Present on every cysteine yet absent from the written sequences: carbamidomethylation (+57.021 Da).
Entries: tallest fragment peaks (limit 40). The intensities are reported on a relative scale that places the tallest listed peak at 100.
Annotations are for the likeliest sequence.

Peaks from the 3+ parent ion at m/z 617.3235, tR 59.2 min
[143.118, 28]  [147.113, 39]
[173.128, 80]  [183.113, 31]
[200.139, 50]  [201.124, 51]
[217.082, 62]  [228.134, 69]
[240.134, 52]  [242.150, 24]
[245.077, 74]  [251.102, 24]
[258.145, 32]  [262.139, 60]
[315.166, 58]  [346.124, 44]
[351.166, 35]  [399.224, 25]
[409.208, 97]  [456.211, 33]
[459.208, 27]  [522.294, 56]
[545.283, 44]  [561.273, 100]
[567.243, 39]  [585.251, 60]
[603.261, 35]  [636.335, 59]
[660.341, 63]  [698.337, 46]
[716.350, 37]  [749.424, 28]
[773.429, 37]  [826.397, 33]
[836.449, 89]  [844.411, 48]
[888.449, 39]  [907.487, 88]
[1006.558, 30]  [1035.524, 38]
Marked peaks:
147.113,y1
262.139,y2
409.208,y3
522.294,y4
636.335,y5
749.424,y6
836.449,y7
907.487,y8
1006.558,y9
258.145,b2
603.261,b5
716.350,b6
844.411,b7
240.134,b2-H2O
456.211,b4-H2O
585.251,b5-H2O
698.337,b6-H2O
826.397,b7-H2O
173.128,int(SL-CO)
183.113,int(SL-H2O)
200.139,int(QV-CO)
201.124,int(SL)
217.082,int(TD)
228.134,int(QV)
242.150,int(LQ)
245.077,int(DE)
315.166,int(SLN)
346.124,int(TDE)
459.208,int(TDEL)
Peptide call: EKTDELQVASLNLFDK
Posterior probability: 99%
Alternatives: none found
Mods: none | Chemical formula: C81H132N20O29 | Share of listed intensity explained: 76% | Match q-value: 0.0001 | From protein: Iron-sulfur cluster biogenesis chaperone, mitochondrial (MMYC01_204400, A0A175WA11) | Position in protein: 630-645 | Taxon: Madurella mycetomatis | Order not shown by the fragments: E1-K2, T3-E5

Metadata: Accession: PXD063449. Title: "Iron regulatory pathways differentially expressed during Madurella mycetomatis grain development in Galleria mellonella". This sample is of Madurella mycetomatis origin. Sample conditions: strain: MM55; material: mycelia; treatment: iron limitation; time: 7 days; medium: iron-deplete yeast nitrogen base with glucose and glutamine, pH 6.5; extract: SDS lysate, FASP tryptic digest. Peptides were generated by digestion with trypsin. Which instrument and fragmentation? Q Exactive and HCD.